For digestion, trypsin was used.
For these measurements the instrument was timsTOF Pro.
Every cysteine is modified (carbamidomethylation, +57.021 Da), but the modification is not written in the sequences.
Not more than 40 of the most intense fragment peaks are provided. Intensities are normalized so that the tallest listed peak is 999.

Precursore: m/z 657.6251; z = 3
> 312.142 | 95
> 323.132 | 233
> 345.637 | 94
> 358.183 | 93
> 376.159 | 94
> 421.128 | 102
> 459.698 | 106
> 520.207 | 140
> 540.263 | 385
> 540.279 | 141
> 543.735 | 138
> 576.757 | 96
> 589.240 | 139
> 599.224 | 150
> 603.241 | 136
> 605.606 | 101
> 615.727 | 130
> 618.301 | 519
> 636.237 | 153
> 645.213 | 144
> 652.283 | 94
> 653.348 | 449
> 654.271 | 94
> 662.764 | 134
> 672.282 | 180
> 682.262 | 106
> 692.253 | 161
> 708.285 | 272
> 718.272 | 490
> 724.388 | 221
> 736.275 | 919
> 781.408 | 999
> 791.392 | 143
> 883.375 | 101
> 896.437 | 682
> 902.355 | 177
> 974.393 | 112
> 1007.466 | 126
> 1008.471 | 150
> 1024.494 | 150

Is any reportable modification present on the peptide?
Yep: oxidation on M1.

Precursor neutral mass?
That works out to 1969.853 Da: (m/z − 1.00728) × 3.

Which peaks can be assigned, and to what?
y(4) = 540.263 | y(5) = 653.348 | y(6) = 724.388 | y(7) = 781.408 | y(8) = 896.437 | y(9) = 1024.494 | y(11) 2+ = 618.301 | b(4) = 520.207 | b(6) = 736.275 | y(9)-NH3 = 1007.466 | b(6)-CH4SO = 672.282 | b(6)-H2O = 718.272 | b(8)-CH4SO = 883.375 | b(11)-NH3 2+ = 615.727 | a(6) = 708.285 | y(9)-NH3 isotope = 1008.471

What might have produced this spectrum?
M(ox)EKDDTPNQDGAIETYK, 99%

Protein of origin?
Complement C3-like (LOC113097363, A0A6P6PBH0, Carassius auratus), residues 1349 to 1365.

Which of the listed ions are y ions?
y4, y5, y6, y7, y8, y9 and y11.